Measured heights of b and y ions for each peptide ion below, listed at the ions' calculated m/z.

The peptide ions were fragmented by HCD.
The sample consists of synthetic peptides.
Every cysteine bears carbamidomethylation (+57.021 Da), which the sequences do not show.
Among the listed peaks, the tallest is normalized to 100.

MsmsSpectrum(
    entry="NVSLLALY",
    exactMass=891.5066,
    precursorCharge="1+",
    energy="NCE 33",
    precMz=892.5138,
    mass=[214.119, 301.151, 414.235, 527.319, 598.356],
    ab=[100, 52, 53, 42, 67],
    annotation=["b2", "b3", "b4", "b5", "b6"]
)

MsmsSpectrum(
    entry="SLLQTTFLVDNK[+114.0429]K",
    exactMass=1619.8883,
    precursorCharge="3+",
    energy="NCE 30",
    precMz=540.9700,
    mass=[147.113, 201.123, 309.664, 314.207, 359.198, 389.251, 415.740, 442.266, 489.274, 503.294, 539.798, 543.314, 590.322, 618.321, 644.361, 654.351, 710.893, 717.389, 791.430, 830.473, 904.514, 977.541, 1078.589, 1179.637],
    ab=[6, 51, 3, 8, 10, 9, 7, 4, 6, 26, 2, 3, 9, 100, 3, 9, 13, 87, 7, 35, 2, 19, 12, 19],
    annotation=["y1", "b2", "y4²⁺", "b3", "y5²⁺", "y2", "y6²⁺", "b4", "y7²⁺", "y3", "y8²⁺", "b5", "y9²⁺", "y4", "b6", "y10²⁺", "y11²⁺", "y5", "b7", "y6", "b8", "y7", "y8", "y9"]
)

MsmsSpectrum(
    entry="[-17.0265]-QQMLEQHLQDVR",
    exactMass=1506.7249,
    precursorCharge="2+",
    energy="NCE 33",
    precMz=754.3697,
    mass=[175.119, 240.098, 274.187, 371.138, 384.212, 389.214, 484.222, 512.762, 517.273, 569.304, 613.265, 630.357, 634.824, 767.416, 878.383, 895.474, 991.467, 1024.517, 1119.525, 1137.601, 1234.552, 1268.642],
    ab=[16, 22, 100, 47, 4, 9, 15, 4, 18, 4, 6, 25, 4, 31, 13, 23, 7, 28, 3, 9, 20, 2],
    annotation=["y1", "b2", "y2", "b3", "y6²⁺", "y3", "b4", "y8²⁺", "y4", "y9²⁺", "b5", "y5", "y10²⁺", "y6", "b7", "y7", "b8", "y8", "b9", "y9", "b10", "y10"]
)

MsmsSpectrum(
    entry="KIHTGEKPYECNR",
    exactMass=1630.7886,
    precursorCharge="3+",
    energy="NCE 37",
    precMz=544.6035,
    mass=[175.119, 379.245, 419.679, 449.193, 483.727, 548.248, 576.759, 578.235, 627.283, 666.357, 695.812, 741.298, 794.452, 838.351, 966.446, 1152.510, 1253.558],
    ab=[6, 9, 30, 16, 8, 5, 5, 32, 20, 5, 24, 41, 7, 100, 9, 9, 9],
    annotation=["y1", "b3", "y6²⁺", "y3", "y7²⁺", "y8²⁺", "y9²⁺", "y4", "y10²⁺", "b6", "y11²⁺", "y5", "b7", "y6", "y7", "y9", "y10"]
)

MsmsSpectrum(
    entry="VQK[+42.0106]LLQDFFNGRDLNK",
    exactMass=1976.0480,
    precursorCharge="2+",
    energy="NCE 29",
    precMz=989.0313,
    mass=[147.113, 228.134, 261.156, 374.240, 398.240, 489.267, 511.324, 624.408, 702.389, 733.873, 752.466, 790.415, 802.415, 816.432, 867.493, 875.468, 915.979, 939.497, 963.501, 1110.569, 1225.596, 1353.655, 1466.739, 1488.796, 1579.823, 1603.823, 1716.907, 1749.928],
    ab=[7, 17, 16, 10, 100, 2, 34, 18, 16, 8, 3, 5, 2, 17, 9, 44, 3, 14, 23, 46, 41, 44, 47, 2, 24, 9, 5, 10],
    annotation=["y1", "b2", "y2", "y3", "b3", "y4", "b4", "b5", "y6", "y12²⁺", "b6", "y13²⁺", "b13²⁺", "y7", "b7", "y14²⁺", "b15²⁺", "y15²⁺", "y8", "y9", "y10", "y11", "y12", "b12", "y13", "b13", "b14", "y14"]
)